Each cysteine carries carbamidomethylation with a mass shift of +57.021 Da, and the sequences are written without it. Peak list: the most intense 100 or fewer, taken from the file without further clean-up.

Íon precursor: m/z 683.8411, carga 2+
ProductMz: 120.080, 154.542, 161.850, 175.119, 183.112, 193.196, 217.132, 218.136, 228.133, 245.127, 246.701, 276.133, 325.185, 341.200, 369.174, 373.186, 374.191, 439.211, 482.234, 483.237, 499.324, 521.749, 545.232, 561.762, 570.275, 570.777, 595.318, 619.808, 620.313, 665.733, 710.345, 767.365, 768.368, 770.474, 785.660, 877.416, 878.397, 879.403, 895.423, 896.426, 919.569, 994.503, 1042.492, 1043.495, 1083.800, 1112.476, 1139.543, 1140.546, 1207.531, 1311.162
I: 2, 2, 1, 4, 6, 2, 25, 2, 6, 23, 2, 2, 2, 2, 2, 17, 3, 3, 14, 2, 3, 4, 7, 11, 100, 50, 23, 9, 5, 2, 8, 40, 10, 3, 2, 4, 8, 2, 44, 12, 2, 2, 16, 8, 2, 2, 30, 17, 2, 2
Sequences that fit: {"GAVPFQGDIGSYR": "99%"}
PTMs: none; Calculated monoisotopic mass: 1365.6677 Da; Matched intensity: 93%; Bond coverage: 9 of 12; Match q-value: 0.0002; Protein match: Peptidase metallopeptidase domain-containing protein (MSMEG_1936, A0QTR4); Species: Mycolicibacterium smegmatis; Precursor neutral mass: 1365.668 Da; Order not shown by the fragments: G1-A2, G10-Y12
Matched peaks: 175.119 y1 +R, 482.234 y4 +GSY, 595.318 y5 +I, 710.345 y6 +D, 767.365 y7 +G, 895.423 y8 +Q, 1042.492 y9 +F, 521.749 y9++, 1139.543 y10 +P, 570.275 y10++, 619.808 y11++ +V, 228.133 b3 +GAV, 325.185 b4 +P, 877.416 y8-H2O, 878.397 y8-NH3, 439.211 y8-H2O++, 561.762 y10-NH3++, 217.132 internal PF-CO, 245.127 internal PF, 276.133 internal FQ, 373.186 internal PFQ, 545.232 internal PFQGD, 120.080 imm(F), 218.136 internal PF-CO isotope, 374.191 internal PFQ isotope, 483.237 y4 isotope, 570.777 y10++ isotope, 620.313 y11++ isotope, 768.368 y7 isotope, 879.403 y8-NH3 isotope, 896.426 y8 isotope, 1043.495 y9 isotope, 1140.546 y10 isotope

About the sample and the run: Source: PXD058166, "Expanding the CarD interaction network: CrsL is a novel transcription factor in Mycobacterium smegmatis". Organism: Mycolicibacterium smegmatis. Sample conditions: material: cells; genotype: wild type (untagged); time: stationary phase (24 h); medium: Middlebrook 7H9 with 0.2% glycerol and 0.05% Tween 80; extract: anti-FLAG immunoprecipitation eluate. The protein sample was treated with trypsin for digestion. Fragmentation: HCD; instrument: Orbitrap Fusion Lumos.